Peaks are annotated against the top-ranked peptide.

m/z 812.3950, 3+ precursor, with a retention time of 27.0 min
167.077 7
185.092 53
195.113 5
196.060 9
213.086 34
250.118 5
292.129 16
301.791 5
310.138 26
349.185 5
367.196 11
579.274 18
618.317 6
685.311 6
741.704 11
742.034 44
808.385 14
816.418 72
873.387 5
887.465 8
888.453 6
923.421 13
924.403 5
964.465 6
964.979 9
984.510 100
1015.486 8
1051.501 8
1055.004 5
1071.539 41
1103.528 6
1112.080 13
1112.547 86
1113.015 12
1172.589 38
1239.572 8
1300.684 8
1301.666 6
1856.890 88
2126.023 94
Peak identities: 185.092 a2; 195.113 int PP; 213.086 b2; 292.129 b3-H2O; 310.138 b3; 367.196 int PPTA; 579.274 b6; 618.317 y6; 816.418 y8; 887.465 y9; 964.465 y20^2; 984.510 y10; 1055.004 y22-NH3^2; 1071.539 y11; 1103.528 y23-NH3^2; 1172.589 y12; 1300.684 y13; 1856.890 y19; 2126.023 y22
Proposed peptide: DPPPTAPAASDDKTSPAPTSTSAPR, 90%
Modified residues: none; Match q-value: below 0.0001; Precursor neutral mass: 2434.163 Da; Stretches of unproven order: D1-P2, P4-T5, P7-D12, P18-T19, S20-R25

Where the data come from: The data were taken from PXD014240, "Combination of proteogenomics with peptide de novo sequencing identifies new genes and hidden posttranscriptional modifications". Derived from Sordaria macrospora. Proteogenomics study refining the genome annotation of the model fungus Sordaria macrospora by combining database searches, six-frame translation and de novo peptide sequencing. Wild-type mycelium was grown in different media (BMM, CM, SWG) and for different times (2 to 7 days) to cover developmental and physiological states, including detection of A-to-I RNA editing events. Protease: trypsin.